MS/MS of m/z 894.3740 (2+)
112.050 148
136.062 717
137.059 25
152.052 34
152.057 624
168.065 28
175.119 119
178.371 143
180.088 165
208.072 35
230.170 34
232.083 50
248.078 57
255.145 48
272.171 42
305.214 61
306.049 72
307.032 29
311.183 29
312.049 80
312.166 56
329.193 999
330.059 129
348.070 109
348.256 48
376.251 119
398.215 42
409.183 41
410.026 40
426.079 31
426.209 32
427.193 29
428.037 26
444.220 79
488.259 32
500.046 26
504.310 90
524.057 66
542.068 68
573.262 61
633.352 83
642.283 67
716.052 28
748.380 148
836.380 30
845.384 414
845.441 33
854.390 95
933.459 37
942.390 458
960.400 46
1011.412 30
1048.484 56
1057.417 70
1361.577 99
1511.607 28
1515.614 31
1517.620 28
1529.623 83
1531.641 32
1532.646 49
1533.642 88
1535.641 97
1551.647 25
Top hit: [TMTpro]-AQEDGQDS[Phospho]EDGPR (confidence 99%)
Chemical formula: C61[13C]7H108N19[15N]2O33P
Monoisotopic mass: 1786.7332 Da
Precursor mass error: +0.2 ppm
Matched intensity: 48%
Backbone bonds with an ion: 11 of 12
Source protein: Hepatoma-derived growth factor-related protein 2 (Hdgfl2, Q3UMU9)
Position in protein: 613-625
Species: Mus musculus
Neutral mass: 1786.733 Da
Order not shown by the fragments: G5-Q6
Peak annotations:
- 329.193: y3
- 942.390: y9-H3PO4
- 845.384: parent-H3PO4^2+
- 748.380: b4
- 175.119: y1
- 376.251: b1
- 1361.577: b10-H3PO4
- 504.310: b2
- 633.352: b3
- 444.220: y4
- 1057.417: y10-H3PO4
- 642.283: y6-H3PO4
- 573.262: y5
- 305.214: tag ion
- 312.166: y3-NH3
- 1048.484: b7
- 348.256: a1
- 255.145: y2-NH3
- 272.171: y2
- 933.459: b6
- 426.209: y4-H2O
- 427.193: y4-NH3
- 311.183: y3-H2O

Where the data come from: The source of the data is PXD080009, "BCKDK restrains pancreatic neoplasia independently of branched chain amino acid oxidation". This sample is of Mus musculus origin. Recorded for this sample: material: pancreas tissue; extract: phosphopeptide enrichment (Fe-NTA). The peptides result from digestion with trypsin. Instrument and fragmentation method: Orbitrap Fusion Lumos, HCD.